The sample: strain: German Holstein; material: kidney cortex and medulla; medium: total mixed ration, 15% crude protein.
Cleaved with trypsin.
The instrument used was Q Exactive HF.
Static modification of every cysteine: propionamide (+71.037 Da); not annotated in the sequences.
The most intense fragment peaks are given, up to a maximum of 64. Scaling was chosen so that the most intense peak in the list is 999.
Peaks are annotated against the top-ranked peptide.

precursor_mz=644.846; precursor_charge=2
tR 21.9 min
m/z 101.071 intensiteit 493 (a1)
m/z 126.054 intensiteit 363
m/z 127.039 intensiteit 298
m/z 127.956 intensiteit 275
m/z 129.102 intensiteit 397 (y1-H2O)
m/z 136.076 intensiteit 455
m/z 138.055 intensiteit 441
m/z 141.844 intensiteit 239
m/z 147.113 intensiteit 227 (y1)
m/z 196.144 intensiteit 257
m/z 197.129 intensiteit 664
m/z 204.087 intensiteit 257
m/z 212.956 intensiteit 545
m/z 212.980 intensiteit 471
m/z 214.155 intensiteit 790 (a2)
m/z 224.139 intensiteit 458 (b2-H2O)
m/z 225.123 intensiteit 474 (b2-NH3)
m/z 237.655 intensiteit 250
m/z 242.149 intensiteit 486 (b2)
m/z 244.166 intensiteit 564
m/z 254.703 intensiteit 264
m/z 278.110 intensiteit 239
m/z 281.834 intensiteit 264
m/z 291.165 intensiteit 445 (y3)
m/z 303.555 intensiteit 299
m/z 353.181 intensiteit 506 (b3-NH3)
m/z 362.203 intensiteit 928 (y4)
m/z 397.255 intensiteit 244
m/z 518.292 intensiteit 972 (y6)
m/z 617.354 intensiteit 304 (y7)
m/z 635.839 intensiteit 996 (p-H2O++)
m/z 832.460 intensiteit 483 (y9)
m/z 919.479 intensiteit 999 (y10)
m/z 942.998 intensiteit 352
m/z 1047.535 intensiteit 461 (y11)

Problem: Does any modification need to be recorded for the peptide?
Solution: No modification to report.

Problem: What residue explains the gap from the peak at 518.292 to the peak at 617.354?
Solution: Gap 99.062: valine (V), residue mass 99.068.

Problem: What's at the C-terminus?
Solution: K, lysine.

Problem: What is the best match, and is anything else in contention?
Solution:
* QLQSNTVGVAGSK - 0.99